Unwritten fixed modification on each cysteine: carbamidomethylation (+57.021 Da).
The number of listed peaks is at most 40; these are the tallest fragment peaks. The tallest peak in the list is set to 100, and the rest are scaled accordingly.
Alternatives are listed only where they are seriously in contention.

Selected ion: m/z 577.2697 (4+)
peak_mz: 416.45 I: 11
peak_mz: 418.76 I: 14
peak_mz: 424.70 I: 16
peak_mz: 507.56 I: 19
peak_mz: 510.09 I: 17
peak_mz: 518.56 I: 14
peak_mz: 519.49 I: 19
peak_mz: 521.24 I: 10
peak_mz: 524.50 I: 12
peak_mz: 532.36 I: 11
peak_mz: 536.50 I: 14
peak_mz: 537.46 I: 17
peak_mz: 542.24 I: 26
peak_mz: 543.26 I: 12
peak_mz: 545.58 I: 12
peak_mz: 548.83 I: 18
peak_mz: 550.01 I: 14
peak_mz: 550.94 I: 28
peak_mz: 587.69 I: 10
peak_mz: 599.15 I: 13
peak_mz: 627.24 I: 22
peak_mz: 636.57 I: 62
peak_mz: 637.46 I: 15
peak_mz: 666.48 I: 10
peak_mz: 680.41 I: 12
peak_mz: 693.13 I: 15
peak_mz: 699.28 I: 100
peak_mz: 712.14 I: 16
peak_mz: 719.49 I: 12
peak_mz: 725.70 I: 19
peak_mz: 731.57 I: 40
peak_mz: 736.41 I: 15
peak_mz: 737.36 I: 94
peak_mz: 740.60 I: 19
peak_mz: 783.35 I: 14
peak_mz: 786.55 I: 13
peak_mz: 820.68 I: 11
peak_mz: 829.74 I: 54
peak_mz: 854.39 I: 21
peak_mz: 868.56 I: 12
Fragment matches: 416.45 y3 +LQR, 699.28 y6 +GPE, 786.55 y7 +S, 587.69 y11^2, 636.57 y12^2 +P, 736.41 y14^2 +AE, 829.74 y16^2 +GE, 737.36 y22^3, 518.56 b11^2
Putative peptide: PNGTAAHGEAEPHGGHSGPELQR
Estimated confidence: 99%
Modified residues: none | Mass error: -3.8 ppm | Bond coverage: 8 of 22 | From protein: Sodium-driven chloride bicarbonate exchanger (Slc4a10, Q5DTL9) | Precursor neutral mass: 2305.050 Da | Residues the ladder does not order: N2-H7, G8-E9, A10-E11, H13-H16, G18-E20, L21-R23

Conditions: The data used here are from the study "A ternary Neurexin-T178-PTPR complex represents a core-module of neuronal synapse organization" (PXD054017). Species in the dataset: Mus musculus and Rattus norvegicus. Sample conditions: material: brain membrane fraction; treatment: affinity purification with anti-TAFA2; method: Orbitrap Elite, CID top10. enzyme=trypsin. Spectra were acquired by CID fragmentation. Fragments were measured at unit resolution, so match them within 0.5 m/z.